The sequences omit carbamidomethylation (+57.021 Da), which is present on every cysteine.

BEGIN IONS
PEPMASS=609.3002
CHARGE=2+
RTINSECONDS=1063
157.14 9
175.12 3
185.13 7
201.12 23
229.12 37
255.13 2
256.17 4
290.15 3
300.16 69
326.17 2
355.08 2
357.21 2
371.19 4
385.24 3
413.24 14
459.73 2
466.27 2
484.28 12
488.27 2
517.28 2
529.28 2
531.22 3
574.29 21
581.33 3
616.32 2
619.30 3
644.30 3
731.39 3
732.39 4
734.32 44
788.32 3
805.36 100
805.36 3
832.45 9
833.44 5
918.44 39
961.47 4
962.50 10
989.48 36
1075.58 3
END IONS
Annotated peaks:
175.12	y1
185.13	internal-LA
201.12	a2
229.12	b2
256.17	internal-AIA
290.15	y2
300.16	b3
385.24	a4
413.24	b4
459.73	y8++
466.27	b5-H2O
484.28	b5
517.28	y4
574.29	y5
616.32	a6
644.30	b6
734.32	y6
788.32	y7-NH3
805.36	y7
918.44	y8
989.48	y9
Interpretation: DLAIACGNLDR (0.99)
Mods: only the fixed ones
Calculated mass: 1216.5870 Da
Mass error: -1.0 ppm
Share of listed intensity explained: 86%
Cleavages seen: 8 of 10
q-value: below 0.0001
Residues the ladder does not order: D1-L2, N8-L9

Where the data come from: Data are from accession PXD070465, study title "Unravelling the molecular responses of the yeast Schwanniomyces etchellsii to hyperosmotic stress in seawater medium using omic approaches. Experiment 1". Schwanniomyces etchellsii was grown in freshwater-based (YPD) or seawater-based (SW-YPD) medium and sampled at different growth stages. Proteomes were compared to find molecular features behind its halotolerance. Recorded for this sample: organism: Schwanniomyces etchellsii; strain: CECT 11406; material: yeast cells. Enzymatic digestion was performed using trypsin. The experiment used TripleTOF 6600+ as its mass spectrometer.